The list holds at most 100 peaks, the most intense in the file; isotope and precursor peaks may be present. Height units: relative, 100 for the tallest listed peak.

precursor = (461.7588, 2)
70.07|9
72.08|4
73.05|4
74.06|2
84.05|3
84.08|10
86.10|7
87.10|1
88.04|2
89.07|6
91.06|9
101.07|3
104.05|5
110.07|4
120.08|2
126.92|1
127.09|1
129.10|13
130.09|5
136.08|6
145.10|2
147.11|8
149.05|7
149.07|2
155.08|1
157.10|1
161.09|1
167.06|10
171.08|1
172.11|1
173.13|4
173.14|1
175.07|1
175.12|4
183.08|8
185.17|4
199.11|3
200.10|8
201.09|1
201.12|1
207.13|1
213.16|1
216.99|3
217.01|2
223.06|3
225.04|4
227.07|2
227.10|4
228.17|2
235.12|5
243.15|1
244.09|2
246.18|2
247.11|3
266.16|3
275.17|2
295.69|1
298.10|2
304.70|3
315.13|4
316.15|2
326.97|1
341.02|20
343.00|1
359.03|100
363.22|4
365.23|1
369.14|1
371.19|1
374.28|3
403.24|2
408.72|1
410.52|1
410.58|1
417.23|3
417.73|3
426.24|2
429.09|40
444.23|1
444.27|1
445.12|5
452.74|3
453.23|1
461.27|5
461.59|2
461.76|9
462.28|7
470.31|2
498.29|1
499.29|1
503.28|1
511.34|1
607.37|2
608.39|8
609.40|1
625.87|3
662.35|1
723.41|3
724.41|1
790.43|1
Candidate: AQDPHKVK [0.99]
Chemical formula: C40H67N13O12
Calculated monoisotopic mass: 921.5032 Da
Precursor error: -0.2 ppm
Matched intensity: 27%
Bond coverage: 7 of 7
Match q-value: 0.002
From protein: 2-oxoglutarate dehydrogenase complex component E1 (Ogdh, Q60597)
Location: 892-899
Organism: Mus musculus
Cleavage: one end was not made by the enzyme
Stretches of unproven order: none
Assigned peaks:
ion	m/z
imm P	70.07
imm V	72.08
imm Q-17	84.05
imm K-17	84.08
imm D	88.04
imm Q	101.07
imm H	110.07
y1-18	129.10
y1-17	130.09
y1	147.11
a2	172.11
b2-17	183.08
b2	200.10
y2-18	228.17
y2	246.18
b3-17	298.10
y5^2	304.70
b3	315.13
y3	374.28
y7-18^2	417.23
y7-17^2	417.73
y7^2	426.24
p^2	461.76
y4	511.34
y5	608.39
y5+i	609.40
y6	723.41
y6+i	724.41

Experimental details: Biological source: Mus musculus. Recorded for this sample: strain: NRAS-mutated mouse melanoma cells; material: cultured melanoma cells; medium: HAM F-12 with 10% fetal bovine serum; extract: anti-ARAF immunoprecipitation, on-bead tryptic digest. Cleaved with trypsin. Fragmentation: HCD; instrument: Q Exactive HF-X.